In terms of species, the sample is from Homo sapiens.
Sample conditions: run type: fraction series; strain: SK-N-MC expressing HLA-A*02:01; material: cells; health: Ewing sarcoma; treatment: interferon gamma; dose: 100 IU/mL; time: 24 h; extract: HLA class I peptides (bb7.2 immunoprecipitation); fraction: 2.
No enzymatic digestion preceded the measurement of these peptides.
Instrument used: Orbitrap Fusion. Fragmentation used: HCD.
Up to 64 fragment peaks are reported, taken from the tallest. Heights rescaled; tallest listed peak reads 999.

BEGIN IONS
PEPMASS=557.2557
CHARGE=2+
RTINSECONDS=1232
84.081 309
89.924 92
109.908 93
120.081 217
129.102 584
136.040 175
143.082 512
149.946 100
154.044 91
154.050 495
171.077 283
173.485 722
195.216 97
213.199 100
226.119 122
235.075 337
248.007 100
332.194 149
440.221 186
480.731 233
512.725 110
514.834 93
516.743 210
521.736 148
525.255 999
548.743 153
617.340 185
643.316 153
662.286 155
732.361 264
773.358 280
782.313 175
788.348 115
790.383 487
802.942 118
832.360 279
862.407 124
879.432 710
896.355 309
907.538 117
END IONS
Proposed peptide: SM[Oxidation]FDRENKA, 99%
Mods: oxidation on M2
Elemental formula: C45H72N14O17S
Calculated monoisotopic mass: 1112.4921 Da
Precursor error: +4.3 ppm
Cleavages seen: 6 of 8
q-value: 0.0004
Observed mass: 1112.497 Da
Stretches of unproven order: S1-M2, R5-E6
Fragment matches:
| m/z | ion |
|---|---|
| 84.081 | immonium K-17 |
| 120.081 | immonium F |
| 171.077 | b(2)-64 |
| 235.075 | b(2) |
| 332.194 | y(3) |
| 440.221 | y(7)^2 |
| 512.725 | b(8)^2 |
| 525.255 | precursor-64^2 |
| 548.743 | precursor-17^2 |
| 617.340 | y(5) |
| 732.361 | y(6) |
| 782.313 | b(6) |
| 832.360 | b(7)-64 |
| 862.407 | y(7)-17 |
| 879.432 | y(7) |
| 896.355 | b(7) |